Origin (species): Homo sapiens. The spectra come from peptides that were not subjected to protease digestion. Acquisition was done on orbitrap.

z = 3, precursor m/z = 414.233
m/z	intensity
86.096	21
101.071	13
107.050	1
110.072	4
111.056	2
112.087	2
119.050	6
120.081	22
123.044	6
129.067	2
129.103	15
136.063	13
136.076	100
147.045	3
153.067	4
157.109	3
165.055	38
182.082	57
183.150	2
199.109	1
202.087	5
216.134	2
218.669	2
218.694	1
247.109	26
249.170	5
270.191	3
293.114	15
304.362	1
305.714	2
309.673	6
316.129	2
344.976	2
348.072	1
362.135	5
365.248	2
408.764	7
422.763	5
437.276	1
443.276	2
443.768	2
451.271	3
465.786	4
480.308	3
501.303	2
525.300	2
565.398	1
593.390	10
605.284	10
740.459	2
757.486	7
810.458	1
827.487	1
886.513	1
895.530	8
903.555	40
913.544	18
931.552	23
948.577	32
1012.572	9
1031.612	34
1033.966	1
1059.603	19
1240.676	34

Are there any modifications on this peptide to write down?
No, there is none to report.

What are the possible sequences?
#1 RIARIFSSQY, probability 99%

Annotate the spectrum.
86.096 = imm. L/I; 101.071 = imm. Q; 112.087 = imm. R-NH3; 120.081 = imm. F; 136.076 = imm. Y; 182.082 = y1; 249.170 = b4(2+); 270.191 = b2; 293.114 = y2-NH3; 305.714 = b5(2+); 422.763 = b7(2+); 480.308 = b4-NH3; 593.390 = b5-NH3; 740.459 = b6-NH3; 757.486 = b6; 827.487 = b7-NH3; 903.555 = a8; 913.544 = b8-H2O; 931.552 = b8; 1031.612 = a9; 1059.603 = b9; 1240.676 = parent

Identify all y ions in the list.
y1.